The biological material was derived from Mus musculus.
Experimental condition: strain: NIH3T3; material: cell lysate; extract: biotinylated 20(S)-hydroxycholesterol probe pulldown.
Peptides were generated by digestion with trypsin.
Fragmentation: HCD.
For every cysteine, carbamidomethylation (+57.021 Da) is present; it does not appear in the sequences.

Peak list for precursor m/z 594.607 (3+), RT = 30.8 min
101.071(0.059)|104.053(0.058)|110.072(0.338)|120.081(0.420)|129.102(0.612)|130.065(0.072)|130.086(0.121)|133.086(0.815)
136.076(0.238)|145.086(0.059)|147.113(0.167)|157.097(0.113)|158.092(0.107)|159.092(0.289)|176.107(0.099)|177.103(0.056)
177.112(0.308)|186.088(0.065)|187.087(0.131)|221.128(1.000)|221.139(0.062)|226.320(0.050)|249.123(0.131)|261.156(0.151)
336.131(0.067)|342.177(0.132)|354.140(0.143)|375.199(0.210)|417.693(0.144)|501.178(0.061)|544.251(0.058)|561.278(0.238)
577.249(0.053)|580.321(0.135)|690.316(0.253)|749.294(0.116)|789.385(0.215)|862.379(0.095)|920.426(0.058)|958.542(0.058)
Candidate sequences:
* TFTDHM[Oxidation]LMVEWNNK, firm
Theoretical neutral mass: 1780.7913 Da; Matched intensity: 64%; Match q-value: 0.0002; Neutral mass: 1780.799 Da; Order not fixed by the main ion series: T1-F2, T3-M6
Identified fragments: y(1) 147.11; y(2) 261.16; y(3) 375.20; y(4) 561.28; y(5) 690.32; y(6) 789.39; y(7) 920.43; b(2) 249.12; b(6) 749.29; b(7) 862.38; y(1)-H2O 129.10; y(1)-NH3 130.09; y(4)-NH3 544.25; a(2) 221.13; internal-TDH-H2O 336.13; internal-TDH 354.14; internal-TDHM[Oxidation] 501.18; imm(M) 104.05; imm(H) 110.07; imm(F) 120.08; imm(W) 159.09